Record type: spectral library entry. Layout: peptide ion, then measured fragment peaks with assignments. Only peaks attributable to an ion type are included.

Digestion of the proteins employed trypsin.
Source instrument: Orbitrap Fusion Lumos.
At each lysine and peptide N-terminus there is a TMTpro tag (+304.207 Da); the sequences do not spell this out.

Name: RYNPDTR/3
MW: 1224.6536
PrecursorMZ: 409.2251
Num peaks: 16
175.119 11 y1
213.088 3 int(PD)
231.161 4 b1++
259.140 7 y2-NH3
276.167 100 y2
305.215 4 cleaved tag
314.135 2 int(PDT)
369.715 7 b3++
391.194 3 y3
475.754 38 b5++
488.246 9 y4
602.290 4 y5
607.353 4 b2-NH3
624.380 2 b2
721.397 7 b3-NH3
765.353 10 y6
Confidence: 99%

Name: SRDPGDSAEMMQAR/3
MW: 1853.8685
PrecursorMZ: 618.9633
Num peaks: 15
175.119 51 y1
270.109 8 int(DPG)
274.678 10 b2++
332.190 70 b3++
374.215 11 y3
466.741 88 b6++
505.251 22 y4
610.297 75 b9++
636.297 39 y5
675.816 46 b10++
741.339 13 b11++
765.337 17 y6
923.407 100 y8
1192.507 94 y11
1219.581 8 b9
Confidence: 99%